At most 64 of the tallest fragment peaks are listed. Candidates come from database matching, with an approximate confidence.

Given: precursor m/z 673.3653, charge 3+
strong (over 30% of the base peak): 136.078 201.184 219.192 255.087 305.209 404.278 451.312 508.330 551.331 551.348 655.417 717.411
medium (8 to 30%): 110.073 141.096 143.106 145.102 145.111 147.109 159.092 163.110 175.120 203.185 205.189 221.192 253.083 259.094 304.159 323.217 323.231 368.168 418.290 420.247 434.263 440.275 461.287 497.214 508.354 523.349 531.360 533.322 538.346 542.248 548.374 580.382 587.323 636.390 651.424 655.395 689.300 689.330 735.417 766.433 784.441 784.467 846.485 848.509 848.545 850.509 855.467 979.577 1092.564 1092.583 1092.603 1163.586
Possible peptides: {"(itraq8)-VFPSLEDAAEFGK(itraq8)": 0.99}
Mods: an iTRAQ 8-plex tag on the N-terminus and an iTRAQ 8-plex tag on K13
Chemical formula: C79[13C]14H144N20[15N]2O27
Theoretical neutral mass: 2017.0982 Da
Explained intensity: 34%
Bond coverage: 10 of 12
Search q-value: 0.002
Matched peaks: 404.278 = b_1; 508.330 = y_2; 551.348 = b_2; 451.312 = y_1; 305.209 = tag ion; 717.411 = b_4-H2O; 655.417 = y_3; 1092.583 = b_7; 784.441 = y_4; 735.417 = b_4; 766.433 = y_4-H2O; 848.509 = b_5; 855.467 = y_5; 523.349 = a_2

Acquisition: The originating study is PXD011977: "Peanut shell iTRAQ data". Organism of origin: Arachis hypogaea. Experimental condition: run type: fraction series; material: shell; extract: high-pH reversed-phase peptide fraction; itraq channels: mixed treatment conditions. enzyme=trypsin. MS instrument: TripleTOF 5600.